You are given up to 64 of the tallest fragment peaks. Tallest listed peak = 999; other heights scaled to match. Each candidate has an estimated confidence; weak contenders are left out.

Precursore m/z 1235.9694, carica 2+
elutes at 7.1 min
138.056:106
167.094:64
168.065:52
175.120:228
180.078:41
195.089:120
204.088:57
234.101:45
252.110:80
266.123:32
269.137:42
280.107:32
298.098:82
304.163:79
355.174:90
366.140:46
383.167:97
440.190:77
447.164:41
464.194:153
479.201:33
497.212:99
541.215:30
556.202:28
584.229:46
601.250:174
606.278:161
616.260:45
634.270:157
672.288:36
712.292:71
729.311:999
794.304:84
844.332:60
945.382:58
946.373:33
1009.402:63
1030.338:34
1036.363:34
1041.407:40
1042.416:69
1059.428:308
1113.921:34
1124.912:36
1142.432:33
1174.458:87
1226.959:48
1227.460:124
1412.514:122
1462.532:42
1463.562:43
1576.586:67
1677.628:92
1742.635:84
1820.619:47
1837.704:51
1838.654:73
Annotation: int(GH-28) at 167.094, y1 at 175.120, int(GH) at 195.089, int(GHG) at 252.110, int(GAH) at 266.123, int(HC(cam)) at 298.098, y2 at 304.163, a4 at 355.174, b4 at 383.167, b5 at 440.190, y3-17 at 447.164, y3 at 464.194, b6-18 at 479.201, b6 at 497.212, y4-17 at 584.229, y4 at 601.250, a7 at 606.278, b7-18 at 616.260, b7 at 634.270, y5 at 672.288, y6-17 at 712.292, y6 at 729.311, b8 at 794.304, y7 at 844.332, y8 at 945.382, b10 at 1009.402, y18-17^2+ at 1036.363, y9-18 at 1041.407, y9-17 at 1042.416, y9 at 1059.428, y10 at 1174.458, precursor-18^2+ at 1226.959, precursor-17^2+ at 1227.460, b13 at 1412.514, y12 at 1462.532, y13 at 1576.586, y14 at 1677.628, b16 at 1742.635, y15-17 at 1820.619
Suggested sequence: STGHGGHC(cam)TNC(cam)QDNTDGAHC(cam)ER
Conf.: near certain
Molecular formula: C91H139N37O39S3 | Precursor error: +2.0 ppm | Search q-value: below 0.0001 | From protein: Laminin subunit gamma-1 (LAMC1, P11047) | Protein's organism: Homo sapiens | Precursor neutral mass: 2469.924 Da | Residues the ladder does not order: S1-H4, C11-Q12

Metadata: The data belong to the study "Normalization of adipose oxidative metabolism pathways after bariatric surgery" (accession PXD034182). This one is from Homo sapiens. Sample conditions: material: subcutaneous abdominal adipose tissue; clinical group: morbid obesity; time: baseline (at surgery). The protease used was trypsin. Peptides were fragmented with HCD and the spectra were recorded on Q Exactive HF.